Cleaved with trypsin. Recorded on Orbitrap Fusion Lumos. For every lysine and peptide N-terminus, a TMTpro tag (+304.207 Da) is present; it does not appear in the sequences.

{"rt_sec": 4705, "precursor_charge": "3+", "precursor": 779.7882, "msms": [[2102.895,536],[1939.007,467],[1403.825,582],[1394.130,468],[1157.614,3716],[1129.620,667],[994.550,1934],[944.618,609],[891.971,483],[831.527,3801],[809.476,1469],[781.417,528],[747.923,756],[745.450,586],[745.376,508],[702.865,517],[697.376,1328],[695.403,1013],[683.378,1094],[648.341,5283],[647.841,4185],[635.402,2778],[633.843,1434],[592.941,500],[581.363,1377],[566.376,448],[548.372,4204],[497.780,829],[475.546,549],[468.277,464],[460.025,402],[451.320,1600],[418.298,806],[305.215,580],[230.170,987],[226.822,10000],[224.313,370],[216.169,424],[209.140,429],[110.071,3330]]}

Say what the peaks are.
451.320 [y(1) +K] | 548.372 [y(2) +P] | 635.402 [y(3) +S] | 831.527 [y(5) +PV] | 944.618 [y(6) +I] | 468.277 [b(1) +Y] | 581.363 [b(2) +L] | 809.476 [b(4) +LD] | 994.550 [b(6) +QG] | 1157.614 [b(7) +Y] | 647.841 [b(8)²⁺ +H] | 697.376 [b(9)²⁺ +V] | 1129.620 [a(7)] | 110.071 [imm. H] | 305.215 [cleaved tag] | 648.341 [b(8)²⁺ 13C]

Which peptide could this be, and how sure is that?
YLLDQGYHVIPVSPK
Posterior probability: 99%
Alternative assignments: none found

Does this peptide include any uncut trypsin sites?
Zero missed sites.

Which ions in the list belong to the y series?
y1, y2, y3, y5 and y6.

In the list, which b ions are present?
b1, b2, b4, b6, b7, b8 and b9.

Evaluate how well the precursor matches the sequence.
Calculated m/z 779.7869 implies an error of +1.6 ppm.